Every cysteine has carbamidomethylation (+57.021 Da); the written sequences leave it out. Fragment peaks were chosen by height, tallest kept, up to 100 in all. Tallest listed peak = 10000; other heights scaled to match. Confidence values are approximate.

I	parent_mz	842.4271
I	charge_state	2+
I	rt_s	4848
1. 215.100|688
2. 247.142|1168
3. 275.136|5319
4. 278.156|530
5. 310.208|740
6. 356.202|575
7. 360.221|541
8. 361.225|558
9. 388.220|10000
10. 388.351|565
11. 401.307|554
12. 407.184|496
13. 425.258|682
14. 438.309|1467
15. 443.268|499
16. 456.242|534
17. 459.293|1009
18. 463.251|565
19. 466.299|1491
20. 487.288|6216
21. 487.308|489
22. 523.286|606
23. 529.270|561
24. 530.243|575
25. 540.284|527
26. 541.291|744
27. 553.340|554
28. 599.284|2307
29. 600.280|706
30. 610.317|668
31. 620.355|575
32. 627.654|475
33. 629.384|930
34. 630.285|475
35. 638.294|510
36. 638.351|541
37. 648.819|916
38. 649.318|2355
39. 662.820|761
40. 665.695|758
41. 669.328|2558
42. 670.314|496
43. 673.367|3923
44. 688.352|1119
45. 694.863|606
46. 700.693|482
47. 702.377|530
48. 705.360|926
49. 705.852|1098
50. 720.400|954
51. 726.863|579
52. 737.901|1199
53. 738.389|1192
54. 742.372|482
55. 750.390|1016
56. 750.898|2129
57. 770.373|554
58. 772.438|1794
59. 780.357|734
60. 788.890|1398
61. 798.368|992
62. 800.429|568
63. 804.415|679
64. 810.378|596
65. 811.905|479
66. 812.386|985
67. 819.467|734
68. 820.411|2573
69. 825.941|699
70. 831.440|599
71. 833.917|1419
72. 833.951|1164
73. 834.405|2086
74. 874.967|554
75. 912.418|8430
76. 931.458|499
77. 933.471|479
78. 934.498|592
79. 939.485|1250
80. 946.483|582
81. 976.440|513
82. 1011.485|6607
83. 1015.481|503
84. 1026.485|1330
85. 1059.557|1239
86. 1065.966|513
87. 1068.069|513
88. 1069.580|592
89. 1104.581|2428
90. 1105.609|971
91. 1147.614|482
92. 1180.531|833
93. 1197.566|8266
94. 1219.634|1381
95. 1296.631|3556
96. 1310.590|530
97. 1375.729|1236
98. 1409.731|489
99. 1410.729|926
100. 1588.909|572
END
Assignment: [Delta:H(2)C(2)]-TFLVWVNEEDHLR
Confidence: high
Monoisotopic mass: 1682.8417 Da | Explained intensity: 52% | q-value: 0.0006
Fragment matches: [(388.22, "b3"), (912.42, "y7"), (1197.57, "y9"), (1011.49, "y8"), (487.29, "b4"), (275.14, "b2"), (673.37, "b5"), (1296.63, "y10"), (669.33, "y5"), (599.28, "y9^2"), (772.44, "b6"), (833.92, "precursor-NH3^2"), (247.14, "a2"), (459.29, "a4"), (798.37, "y6"), (705.36, "y11^2"), (648.82, "y10^2"), (1180.53, "y9-NH3"), (780.36, "y6-H2O"), (425.26, "y3"), (770.37, "y12-NH3^2"), (540.28, "y4"), (1409.73, "y11")]

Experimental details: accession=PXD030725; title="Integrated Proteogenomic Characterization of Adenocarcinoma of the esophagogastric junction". Species sampled: Homo sapiens. Sample conditions: material: esophagogastric junction tissue. Proteins were cut into peptides with trypsin. MS/MS acquired on autoflex.